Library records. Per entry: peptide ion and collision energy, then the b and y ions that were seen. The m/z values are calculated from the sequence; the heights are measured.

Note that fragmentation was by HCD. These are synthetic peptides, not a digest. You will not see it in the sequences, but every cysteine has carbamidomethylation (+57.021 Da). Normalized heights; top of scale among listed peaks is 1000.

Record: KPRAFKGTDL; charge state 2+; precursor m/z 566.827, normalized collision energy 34
    247.129:202 [y2]
    364.732:89 [b6^2+]
    443.767:340 [b8^2+]
    501.280:1000 [b9^2+]
    502.780:102 [y9^2+]
    600.362:238 [b5]
    728.457:333 [b6]
    785.478:133 [b7]
    1004.552:319 [y9]

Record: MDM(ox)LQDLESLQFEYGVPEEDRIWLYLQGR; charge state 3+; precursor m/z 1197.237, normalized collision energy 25
    247.075:57 [b2]
    394.110:435 [b3]
    507.194:162 [b4]
    602.851:68 [y9^2+]
    635.253:134 [b5]
    724.886:46 [y11^2+]
    750.280:123 [b6]
    837.934:1000 [y13^2+]
    863.364:99 [b7]
    887.468:80 [y14^2+]
    915.979:353 [y15^2+]
    997.510:194 [y16^2+]
    1062.031:138 [y17^2+]
    1135.566:388 [y18^2+]
    1199.595:335 [y19^2+]
    1204.695:53 [y9]
    1256.137:130 [y20^2+]
    1299.653:386 [y21^2+]
    1364.174:333 [y22^2+]
    1420.716:201 [y23^2+]
    1478.230:235 [y24^2+]
    1542.259:128 [y25^2+]

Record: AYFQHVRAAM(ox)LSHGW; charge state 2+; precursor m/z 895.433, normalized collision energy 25
    235.108:96 [b2]
    262.119:38 [y2]
    382.176:75 [b3]
    399.178:779 [y3]
    486.210:481 [y4]
    510.235:47 [b4]
    522.772:28 [b9^2+]
    596.290:107 [b10^2+]
    599.294:188 [y5]
    640.819:133 [y11^2+]
    647.294:171 [b5]
    652.832:123 [b11^2+]
    696.348:277 [b12^2+]
    704.849:121 [y12^2+]
    746.362:366 [b6]
    764.878:841 [b13^2+]
    778.383:284 [y13^2+]
    793.388:1000 [b14^2+]
    817.366:53 [y7]
    859.915:59 [y14^2+]
    888.403:127 [y8]
    902.463:108 [b7]
    973.500:82 [b8]
    1044.504:321 [y9]
    1044.537:321 [b9]
    1143.573:134 [y10]
    1191.573:116 [b10]
    1280.632:69 [y11]
    1304.657:267 [b11]
    1391.689:344 [b12]

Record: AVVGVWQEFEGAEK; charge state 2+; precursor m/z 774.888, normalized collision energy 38
    147.113:280 [y1]
    171.113:1000 [b2]
    270.181:162 [b3]
    276.155:207 [y2]
    327.203:790 [b4]
    347.193:100 [y3]
    404.214:787 [y4]
    426.271:72 [b5]
    533.257:470 [y5]
    680.325:495 [y6]
    809.368:499 [y7]
    937.426:262 [y8]
    1123.505:421 [y9]
    1279.595:200 [y11]

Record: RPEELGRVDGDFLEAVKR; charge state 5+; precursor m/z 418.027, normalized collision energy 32
    175.119:305 [y1]
    237.163:107 [y4^2+]
    254.161:1000 [b2]
    301.685:94 [y5^2+]
    303.214:145 [y2]
    358.227:164 [y6^2+]
    383.204:460 [b3]
    402.282:206 [y3]
    431.761:80 [y7^2+]
    473.319:671 [y4]
    487.932:223 [y13^3+]
    489.274:35 [y8^2+]
    512.246:562 [b4]
    517.785:22 [y9^2+]
    525.626:70 [y14^3+]
    526.778:47 [b9^2+]
    555.289:44 [b10^2+]
    575.299:21 [y10^2+]
    602.362:978 [y5]
    612.802:106 [b11^2+]
    715.446:141 [y6]

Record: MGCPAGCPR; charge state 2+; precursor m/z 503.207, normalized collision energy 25
    175.119:5 [y1]
    189.069:27 [b2]
    272.172:33 [y2]
    329.160:136 [y6^2+]
    349.100:518 [b3]
    409.176:289 [y7^2+]
    432.202:14 [y3]
    437.687:12 [y8^2+]
    446.153:4 [b4]
    489.224:73 [y4]
    517.190:20 [b5]
    560.261:52 [y5]
    574.211:5 [b6]
    657.314:1000 [y6]
    734.242:7 [b7]
    817.344:23 [y7]
    874.366:69 [y8]

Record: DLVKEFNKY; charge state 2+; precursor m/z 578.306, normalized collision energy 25
    182.081:603 [y1]
    229.118:1000 [b2]
    310.176:259 [y2]
    328.187:296 [b3]
    414.716:131 [y6^2+]
    424.219:78 [y3]
    464.250:498 [y7^2+]
    487.769:207 [b8^2+]
    520.792:329 [y8^2+]
    571.287:154 [y4]
    585.324:145 [b5]
    700.330:317 [y5]
    732.393:205 [b6]
    828.425:628 [y6]
    846.436:333 [b7]
    927.493:316 [y7]
    974.531:210 [b8]

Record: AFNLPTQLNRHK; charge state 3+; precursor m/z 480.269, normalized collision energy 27
    147.113:34 [y1]
    219.113:187 [b2]
    284.172:19 [y2]
    333.156:143 [b3]
    398.233:17 [y6^2+]
    446.240:16 [b4]
    448.757:44 [y7^2+]
    497.283:1000 [y8^2+]
    553.825:278 [y9^2+]
    554.316:182 [y4]
    610.847:996 [y10^2+]
    667.400:42 [y5]
    684.381:101 [y11^2+]
    795.458:27 [y6]
    896.506:32 [y7]
    993.559:136 [y8]

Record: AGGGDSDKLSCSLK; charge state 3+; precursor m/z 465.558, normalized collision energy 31
    129.066:191 [b2]
    147.113:183 [y1]
    186.087:32 [b3]
    243.109:31 [b4]
    260.197:33 [y2]
    347.229:31 [y3]
    418.239:15 [y7^2+]
    507.260:53 [y4]
    519.268:163 [y9^2+]
    576.782:66 [y10^2+]
    594.292:148 [y5]
    605.293:154 [y11^2+]
    633.803:559 [y12^2+]
    662.314:1000 [y13^2+]
    707.376:109 [y6]
    835.471:50 [y7]
    950.498:21 [y8]

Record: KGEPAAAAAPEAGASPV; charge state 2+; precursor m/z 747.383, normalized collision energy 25
    118.086:3 [y1]
    215.139:1000 [y2]
    302.171:202 [y3]
    315.166:19 [b3]
    348.687:1 [b8^2+]
    373.208:3 [y4]
    384.206:4 [b9^2+]
    412.219:14 [b4]
    430.230:11 [y5]
    432.732:5 [b10^2+]
    483.256:18 [b5]
    497.254:26 [b11^2+]
    501.267:32 [y6]
    532.772:50 [b12^2+]
    554.293:28 [b6]
    561.283:183 [b13^2+]
    596.801:97 [b14^2+]
    625.330:35 [b7]
    630.309:2 [y7]
    640.318:98 [b15^2+]
    688.844:12 [b16^2+]
    696.367:56 [b8]
    727.362:94 [y8]
    767.405:190 [b9]
    798.399:26 [y9]
    864.457:5 [b10]
    869.436:6 [y10]
    940.473:5 [y11]
    993.500:57 [b11]
    1011.511:2 [y12]
    1064.537:49 [b12]
    1121.559:25 [b13]
    1179.600:6 [y14]
    1192.596:142 [b14]
    1279.628:448 [b15]

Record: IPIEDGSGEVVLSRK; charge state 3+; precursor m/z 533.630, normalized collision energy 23
    147.113:37 [y1]
    211.144:318 [b2]
    252.169:56 [y4^2+]
    301.703:206 [y5^2+]
    303.214:21 [y2]
    324.228:73 [b3]
    351.237:194 [y6^2+]
    390.246:139 [y3]
    415.758:18 [y7^2+]
    444.269:18 [y8^2+]
    453.271:41 [b4]
    503.330:424 [y4]
    516.296:132 [y10^2+]
    568.298:54 [b5]
    573.809:217 [y11^2+]
    602.398:302 [y5]
    638.331:532 [y12^2+]
    694.873:923 [y13^2+]
    701.467:44 [y6]
    712.351:50 [b7]
    726.888:43 [b14^2+]
    743.399:1000 [y14^2+]
    769.373:34 [b8]
    898.415:215 [b9]
    997.484:128 [b10]
    1096.552:39 [b11]

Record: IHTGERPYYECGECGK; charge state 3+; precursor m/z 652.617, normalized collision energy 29
    147.113:37 [y1]
    204.134:43 [y2]
    251.150:302 [b2]
    347.685:12 [b6^2+]
    352.198:32 [b3]
    364.165:73 [y3]
    493.208:14 [y4]
    550.229:26 [y5]
    559.275:9 [b9^2+]
    623.796:8 [b10^2+]
    703.812:7 [b11^2+]
    709.795:14 [y11^2+]
    710.260:32 [y6]
    732.322:7 [b12^2+]
    796.844:12 [b13^2+]
    802.827:202 [y13^2+]
    839.302:20 [y7]
    853.351:1000 [y14^2+]
    905.370:9 [b15^2+]
    921.880:49 [y15^2+]
    1002.366:13 [y8]
    1262.482:15 [y10]